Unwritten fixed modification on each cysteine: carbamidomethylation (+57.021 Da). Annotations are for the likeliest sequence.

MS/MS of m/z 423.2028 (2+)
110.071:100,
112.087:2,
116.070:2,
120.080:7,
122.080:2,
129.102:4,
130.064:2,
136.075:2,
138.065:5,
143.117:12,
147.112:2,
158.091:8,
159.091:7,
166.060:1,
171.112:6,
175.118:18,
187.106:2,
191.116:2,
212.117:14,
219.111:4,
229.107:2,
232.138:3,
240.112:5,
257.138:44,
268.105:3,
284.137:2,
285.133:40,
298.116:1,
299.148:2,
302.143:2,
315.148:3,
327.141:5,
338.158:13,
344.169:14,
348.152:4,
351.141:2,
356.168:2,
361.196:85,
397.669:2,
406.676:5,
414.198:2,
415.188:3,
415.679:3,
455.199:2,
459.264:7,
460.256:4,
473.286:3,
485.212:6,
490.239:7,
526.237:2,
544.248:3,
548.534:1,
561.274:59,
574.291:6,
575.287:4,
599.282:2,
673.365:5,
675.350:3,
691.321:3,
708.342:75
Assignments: 110.07 imm(H), 361.20 y2, 708.34 y5, 561.27 y4, 257.14 a2, 285.13 b2, 175.12 y1, 344.17 y2-NH3, 338.16 b3-H2O, 158.09 y1-NH3, 490.24 y3, 159.09 imm(W), 120.08 imm(F), 485.21 b4, 327.14 b5-H2O(2+), 348.15 internal-FAE, 219.11 internal-FA, 691.32 y5-NH3, 544.25 y4-NH3, 356.17 b3, 414.20 p-H2O(2+), 191.12 internal-FA-CO, 112.09 imm(R-NH3)
Candidates: {"HFAEWR": 0.98}
Modified residues: none
Molecular formula: C40H52N12O9
Explained intensity: 80%
Cleavages seen: 5 of 5
Protein match: Splicing factor 3A subunit 3 (SF3A3, Q12874)
Residues: 425-430
Organism: Homo sapiens
Observed mass: 844.391 Da
Residues the ladder does not order: none

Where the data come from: The specimen is from Homo sapiens. The proteins had been digested by trypsin. Fragmented by HCD.